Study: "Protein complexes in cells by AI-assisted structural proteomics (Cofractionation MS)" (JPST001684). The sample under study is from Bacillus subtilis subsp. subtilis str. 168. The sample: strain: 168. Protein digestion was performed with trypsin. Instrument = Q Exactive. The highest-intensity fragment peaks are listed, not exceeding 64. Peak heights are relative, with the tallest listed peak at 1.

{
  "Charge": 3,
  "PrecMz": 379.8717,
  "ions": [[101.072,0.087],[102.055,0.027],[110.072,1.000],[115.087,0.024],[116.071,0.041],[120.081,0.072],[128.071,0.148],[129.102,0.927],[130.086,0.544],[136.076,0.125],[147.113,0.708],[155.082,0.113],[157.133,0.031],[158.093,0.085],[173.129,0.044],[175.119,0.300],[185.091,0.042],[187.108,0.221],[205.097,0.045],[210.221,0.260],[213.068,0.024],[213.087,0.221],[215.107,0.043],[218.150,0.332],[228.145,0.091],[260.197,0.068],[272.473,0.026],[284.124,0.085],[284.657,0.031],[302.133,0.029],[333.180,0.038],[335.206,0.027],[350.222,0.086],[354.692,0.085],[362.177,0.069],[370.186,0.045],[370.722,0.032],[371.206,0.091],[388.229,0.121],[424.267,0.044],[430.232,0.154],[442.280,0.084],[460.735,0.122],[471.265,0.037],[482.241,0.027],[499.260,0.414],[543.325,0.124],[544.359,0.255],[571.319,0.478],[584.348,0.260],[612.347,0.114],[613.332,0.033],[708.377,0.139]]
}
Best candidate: RALTEHPDAK - 99%
Mods: none; Calculated mass: 1136.5938 Da; Share of listed intensity explained: 61%; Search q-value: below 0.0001; From protein: Arginine decarboxylase (speA, P21885); Location: 153-162; Precursor neutral mass: 1136.593 Da; Order not shown by the fragments: R1-A2, L3-T4
Interpreted peaks:
102.055	imm(E)
110.072	imm(H)
129.102	y1-H2O
130.086	y1-NH3
147.113	y1
185.091	PD-CO internal
213.087	PD internal
218.150	y2
228.145	b2
284.124	PDA internal
333.180	y3
354.692	b6++
424.267	b4-H2O
430.232	y4
442.280	b4
460.735	b8++
482.241	y9-H2O++
543.325	a5
571.319	b5
708.377	b6